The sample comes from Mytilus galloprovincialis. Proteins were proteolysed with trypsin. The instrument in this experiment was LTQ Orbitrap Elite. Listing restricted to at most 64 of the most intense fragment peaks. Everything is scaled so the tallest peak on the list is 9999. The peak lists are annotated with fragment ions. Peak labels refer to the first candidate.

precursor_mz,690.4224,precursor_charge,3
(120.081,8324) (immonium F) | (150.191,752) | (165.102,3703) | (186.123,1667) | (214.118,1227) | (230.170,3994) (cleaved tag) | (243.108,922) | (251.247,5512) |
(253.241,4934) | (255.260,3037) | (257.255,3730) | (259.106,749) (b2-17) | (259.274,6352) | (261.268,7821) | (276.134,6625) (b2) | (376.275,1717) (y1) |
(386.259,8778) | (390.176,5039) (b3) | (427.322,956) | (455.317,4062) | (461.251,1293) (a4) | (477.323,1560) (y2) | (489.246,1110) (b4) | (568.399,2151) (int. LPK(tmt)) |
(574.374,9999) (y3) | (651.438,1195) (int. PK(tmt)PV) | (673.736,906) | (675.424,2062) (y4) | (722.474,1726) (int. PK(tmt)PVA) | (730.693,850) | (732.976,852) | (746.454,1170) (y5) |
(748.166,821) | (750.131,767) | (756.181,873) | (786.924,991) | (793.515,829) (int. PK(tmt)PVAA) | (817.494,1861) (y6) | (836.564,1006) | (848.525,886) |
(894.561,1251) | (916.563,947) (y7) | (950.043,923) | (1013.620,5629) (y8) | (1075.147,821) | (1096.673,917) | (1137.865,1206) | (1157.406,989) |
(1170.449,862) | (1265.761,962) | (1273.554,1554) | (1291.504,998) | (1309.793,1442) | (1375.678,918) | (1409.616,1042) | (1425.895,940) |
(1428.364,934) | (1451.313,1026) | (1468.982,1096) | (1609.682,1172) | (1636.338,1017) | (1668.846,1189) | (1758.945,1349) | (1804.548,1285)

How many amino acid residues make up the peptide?
Residue count: 15.

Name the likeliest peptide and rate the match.
FQNVLPK(tmt)PVAATPTK(tmt)
Match probability: 99%
Could also be: -

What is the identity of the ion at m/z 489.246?
The ion b4 accounts for m/z 489.246: the first 4 residues (FQNV), charge 1+.

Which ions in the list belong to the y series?
y1, y2, y3, y4, y5, y6, y7 and y8.

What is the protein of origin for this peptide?
Histone H2A (MGAL_10B002524, A0A8B6DKU4), residues 121 to 135 (other genes whose proteins hold it: 1).